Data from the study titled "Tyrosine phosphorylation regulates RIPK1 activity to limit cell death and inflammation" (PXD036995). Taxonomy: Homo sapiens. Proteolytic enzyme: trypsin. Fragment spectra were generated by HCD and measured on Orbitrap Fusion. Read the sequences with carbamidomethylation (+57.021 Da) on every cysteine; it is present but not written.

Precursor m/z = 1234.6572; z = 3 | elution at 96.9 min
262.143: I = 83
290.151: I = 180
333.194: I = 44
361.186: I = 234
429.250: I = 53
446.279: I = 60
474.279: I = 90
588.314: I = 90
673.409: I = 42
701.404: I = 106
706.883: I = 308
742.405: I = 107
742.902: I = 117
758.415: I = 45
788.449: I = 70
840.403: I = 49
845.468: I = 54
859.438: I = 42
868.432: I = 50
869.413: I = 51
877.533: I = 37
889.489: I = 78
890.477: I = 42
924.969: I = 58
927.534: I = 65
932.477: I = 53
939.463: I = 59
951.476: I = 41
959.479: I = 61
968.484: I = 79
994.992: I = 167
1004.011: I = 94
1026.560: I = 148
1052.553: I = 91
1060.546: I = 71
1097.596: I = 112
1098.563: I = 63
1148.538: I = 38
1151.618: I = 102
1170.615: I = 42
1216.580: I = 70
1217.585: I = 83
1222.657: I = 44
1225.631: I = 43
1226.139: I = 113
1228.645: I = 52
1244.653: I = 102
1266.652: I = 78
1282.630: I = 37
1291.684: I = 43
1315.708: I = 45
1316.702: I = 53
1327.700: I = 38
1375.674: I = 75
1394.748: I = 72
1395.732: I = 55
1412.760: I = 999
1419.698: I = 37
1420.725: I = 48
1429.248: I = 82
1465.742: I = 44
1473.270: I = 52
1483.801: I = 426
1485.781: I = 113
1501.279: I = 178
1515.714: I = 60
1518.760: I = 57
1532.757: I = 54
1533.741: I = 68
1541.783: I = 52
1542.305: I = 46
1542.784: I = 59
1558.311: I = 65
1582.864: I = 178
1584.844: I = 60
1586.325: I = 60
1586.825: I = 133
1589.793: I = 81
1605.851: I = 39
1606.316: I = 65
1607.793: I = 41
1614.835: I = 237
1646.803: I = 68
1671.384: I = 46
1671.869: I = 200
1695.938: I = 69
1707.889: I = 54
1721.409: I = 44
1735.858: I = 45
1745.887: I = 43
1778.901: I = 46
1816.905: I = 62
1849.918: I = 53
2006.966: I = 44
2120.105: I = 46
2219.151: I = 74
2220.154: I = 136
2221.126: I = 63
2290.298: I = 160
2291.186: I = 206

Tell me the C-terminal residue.
Lysine [K].

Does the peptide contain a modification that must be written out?
Modifications to report: none.

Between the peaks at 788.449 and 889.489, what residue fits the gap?
Observed difference: 101.040. Matching residue: threonine (T). Residue mass: 101.048.

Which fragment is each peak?
262.143	y2 +DK
788.449	y7
889.489	y8 +T
1026.560	y9 +H
1097.596	y10 +A
1244.653	y11 +F
1315.708	y12 +A
1412.760	y13 +P
706.883	y13(2+)
1483.801	y14 +A
742.405	y14(2+)
1582.864	y15 +V
1695.938	y16 +L
1291.684	y24(2+)
1429.248	y27(2+) +GFA
1586.325	y31(2+)
290.151	b3 +AAF
361.186	b4 +A
474.279	b5 +L
588.314	b7 +GG
701.404	b8 +L
758.415	b9 +G
845.468	b10 +S
1735.858	b18
868.432	b18(2+)
924.969	b19(2+) +L
968.484	b20(2+) +S
2006.966	b21 +A
1004.011	b21(2+)
2120.105	b22 +L
1060.546	b22(2+)
2219.151	b23 +V
1501.279	b31(2+)
1614.835	b33(2+) +QV
1671.384	b34(2+) +L
1394.748	y13-18
1395.732	y13-17
1420.725	y27-17(2+)
1589.793	b17-17
959.479	b20-18(2+)
994.992	b21-18(2+)
1605.851	b33-18(2+)
1606.316	b33-17(2+)
333.194	a4
446.279	a5
673.409	a8
1228.645	precursor-18(3+)
742.902	y14(2+) iso1
1316.702	y12 iso1
1586.825	y31(2+) iso1
2220.154	b23 iso1

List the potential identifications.
AAFALGGLGSGFASNREELSALVAPAFAHTSQVLVDK (confident, 99%)